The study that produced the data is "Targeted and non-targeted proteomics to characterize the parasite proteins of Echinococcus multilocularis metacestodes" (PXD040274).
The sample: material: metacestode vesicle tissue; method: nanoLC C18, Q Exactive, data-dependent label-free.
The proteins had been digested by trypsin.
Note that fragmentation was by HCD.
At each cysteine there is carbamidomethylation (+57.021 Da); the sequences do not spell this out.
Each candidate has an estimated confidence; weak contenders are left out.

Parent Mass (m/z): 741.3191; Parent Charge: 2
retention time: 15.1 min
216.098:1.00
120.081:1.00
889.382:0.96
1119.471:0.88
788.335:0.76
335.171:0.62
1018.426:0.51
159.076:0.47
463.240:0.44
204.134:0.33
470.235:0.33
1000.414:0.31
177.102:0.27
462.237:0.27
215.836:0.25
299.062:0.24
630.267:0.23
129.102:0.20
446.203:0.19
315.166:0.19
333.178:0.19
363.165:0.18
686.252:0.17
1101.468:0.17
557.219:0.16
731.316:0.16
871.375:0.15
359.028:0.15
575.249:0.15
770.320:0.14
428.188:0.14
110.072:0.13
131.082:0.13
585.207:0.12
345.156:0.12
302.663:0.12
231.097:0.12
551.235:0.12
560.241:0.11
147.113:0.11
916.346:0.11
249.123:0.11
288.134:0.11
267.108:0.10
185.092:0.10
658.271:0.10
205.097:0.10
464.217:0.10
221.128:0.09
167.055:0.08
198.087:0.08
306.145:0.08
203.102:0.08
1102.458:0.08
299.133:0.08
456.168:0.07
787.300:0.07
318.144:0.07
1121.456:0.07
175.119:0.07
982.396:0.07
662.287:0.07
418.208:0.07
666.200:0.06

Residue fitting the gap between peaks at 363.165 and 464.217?
The match is threonine (T): gap 101.052, residue mass 101.048.

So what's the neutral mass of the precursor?
Using (m/z − 1.00728) × 2, the mass is 1480.624 Da.

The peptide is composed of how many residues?
A total of 14 residues.

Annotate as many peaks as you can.
y1+ +K at 147.113, y2+ +G at 204.134, y3+ +E at 333.178, y4+ +H at 470.235, y5+ +C at 630.267, y6+ +T at 731.316, y7+ +G at 788.335, y8+ +T at 889.382, y9+ +E at 1018.426, y10+ +T at 1119.471, y10++ at 560.241, y12++ +GF at 662.287, b2+ +TG at 159.076, b3+ +G at 216.098, b4+ +F at 363.165, b5+ +T at 464.217, y1-H2O+ at 129.102, y3-H2O+ at 315.166, y7-H2O+ at 770.320, y8-H2O+ at 871.375, y9-H2O+ at 1000.414, y10-H2O+ at 1101.468, y10-H2O++ at 551.235, b3-H2O+ at 198.087, b4-H2O+ at 345.156, b5-H2O+ at 446.203, b6-H2O+ at 575.249, a2+ at 131.082, a4+ at 335.171, internal GF-CO at 177.102, internal TE-CO at 203.102, internal GF at 205.097, internal FT-CO at 221.128, internal TE at 231.097, internal FT at 249.123, internal HE at 267.108, internal GFT-H2O at 288.134, internal GFT at 306.145, internal GTCH at 456.168, immonium H at 110.072, immonium F at 120.081

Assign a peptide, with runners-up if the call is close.
TGGFTETGTCHEGK [99%]

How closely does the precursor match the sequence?
The calculated m/z is 741.3199, so the error is -1.1 ppm.

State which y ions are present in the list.
y1, y2, y3, y4, y5, y6, y7, y8, y9, y10 and y12.